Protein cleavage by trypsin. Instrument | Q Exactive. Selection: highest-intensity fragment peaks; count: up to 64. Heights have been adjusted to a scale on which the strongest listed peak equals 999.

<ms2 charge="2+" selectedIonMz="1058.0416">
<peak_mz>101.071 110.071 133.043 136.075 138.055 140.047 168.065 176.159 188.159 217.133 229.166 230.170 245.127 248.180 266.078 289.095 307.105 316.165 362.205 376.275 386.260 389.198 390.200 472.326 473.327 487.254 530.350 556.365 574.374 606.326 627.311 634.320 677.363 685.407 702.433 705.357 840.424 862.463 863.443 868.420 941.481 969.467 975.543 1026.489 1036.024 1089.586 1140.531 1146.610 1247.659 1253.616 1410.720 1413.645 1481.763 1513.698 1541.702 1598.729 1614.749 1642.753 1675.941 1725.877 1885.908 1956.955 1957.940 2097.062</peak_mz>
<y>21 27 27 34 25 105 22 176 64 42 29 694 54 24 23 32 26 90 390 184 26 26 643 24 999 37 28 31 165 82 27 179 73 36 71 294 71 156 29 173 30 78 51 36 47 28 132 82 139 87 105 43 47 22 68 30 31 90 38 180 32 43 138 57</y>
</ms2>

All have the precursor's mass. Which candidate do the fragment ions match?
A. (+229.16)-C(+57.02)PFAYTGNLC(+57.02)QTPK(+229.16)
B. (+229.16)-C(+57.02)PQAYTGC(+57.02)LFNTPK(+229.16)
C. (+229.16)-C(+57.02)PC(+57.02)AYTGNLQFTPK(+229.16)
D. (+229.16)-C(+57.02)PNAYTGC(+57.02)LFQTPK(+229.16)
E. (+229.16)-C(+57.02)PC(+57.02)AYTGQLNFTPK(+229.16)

A: (+229.16)-C(+57.02)PFAYTGNLC(+57.02)QTPK(+229.16). Per candidate, the matched b and y ions number 25 for A, 9 for B, 9 for C, 11 for D and 9 for E.

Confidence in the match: 0.99
Ions assigned: Imm-Q 101.071 | Imm-C(cam) 133.043 | Imm-Y 136.075 | internal-PF-CO 217.133 | tag ion 230.170 | internal-PF 245.127 | internal-C(+57.02)Q 289.095 | internal-PFA 316.165 | a(1) 362.205 | y(1) 376.275 | b(1) 390.200 | y(2) 473.327 | b(2) 487.254 | y(3)-H2O 556.365 | y(3) 574.374 | a(3) 606.326 | b(3) 634.320 | a(4) 677.363 | y(4)-NH3 685.407 | y(4) 702.433 | b(4) 705.357 | a(5) 840.424 | y(5) 862.463 | y(13)^2 863.443 | b(5) 868.420 | b(6) 969.467 | y(6) 975.543 | b(7) 1026.489 | y(7) 1089.586 | b(8) 1140.531 | y(8) 1146.610 | y(9) 1247.659 | b(9) 1253.616 | y(10) 1410.720 | b(10) 1413.645 | y(11) 1481.763 | b(11) 1541.702 | a(12) 1614.749 | b(12) 1642.753 | y(13) 1725.877